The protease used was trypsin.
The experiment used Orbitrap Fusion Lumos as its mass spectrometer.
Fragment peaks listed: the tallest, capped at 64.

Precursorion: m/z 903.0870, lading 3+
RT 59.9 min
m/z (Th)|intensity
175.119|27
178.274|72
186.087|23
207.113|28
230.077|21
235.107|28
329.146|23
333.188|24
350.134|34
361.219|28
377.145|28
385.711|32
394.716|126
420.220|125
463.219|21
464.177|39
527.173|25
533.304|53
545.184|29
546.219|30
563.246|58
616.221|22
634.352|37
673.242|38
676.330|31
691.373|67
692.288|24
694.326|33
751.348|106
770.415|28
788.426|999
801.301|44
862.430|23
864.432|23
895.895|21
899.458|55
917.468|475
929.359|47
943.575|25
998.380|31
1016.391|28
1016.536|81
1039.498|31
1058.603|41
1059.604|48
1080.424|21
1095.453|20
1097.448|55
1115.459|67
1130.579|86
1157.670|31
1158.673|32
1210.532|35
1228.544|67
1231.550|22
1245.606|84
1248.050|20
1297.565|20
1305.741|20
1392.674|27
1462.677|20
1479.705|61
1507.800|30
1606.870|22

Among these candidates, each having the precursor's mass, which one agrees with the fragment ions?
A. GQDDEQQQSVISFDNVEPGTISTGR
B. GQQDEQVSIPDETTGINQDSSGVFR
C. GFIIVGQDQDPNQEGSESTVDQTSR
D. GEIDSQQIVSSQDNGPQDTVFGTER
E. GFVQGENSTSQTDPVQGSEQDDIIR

Answer: A

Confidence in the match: very high
Identified fragments: 788.43 [y_8] | 917.47 [y_9] | 394.72 [y_8++] | 420.22 [y_4] | 1130.58 [y_11] | 1245.61 [y_12] | 1016.54 [y_10] | 691.37 [y_7] | 1115.46 [b_10] | 1228.54 [b_11] | 1479.71 [y_14] | 899.46 [y_9-H2O] | 1097.45 [b_10-H2O] | 533.30 [y_5] | 929.36 [b_8] | 801.30 [b_7] | 464.18 [int SFDN] | 673.24 [b_6] | 634.35 [y_6] | 1210.53 [b_11-H2O] | 350.13 [int SFD] | 385.71 [y_8-H2O++] | 998.38 [b_9-H2O] | 545.18 [b_5] | 207.11 [int SF-CO] | 770.42 [y_8-H2O] | 235.11 [int SF] | 377.15 [int FDN] | 1016.39 [b_9] | 1392.67 [y_13] | 175.12 [y_1] | 527.17 [b_5-H2O] | 333.19 [y_3] | 186.09 [b_2] | 329.15 [int DNV] | 463.22 [int ISFD] | 230.08 [int DN] | 1462.68 [y_14-NH3] | 1297.57 [b_12-H2O]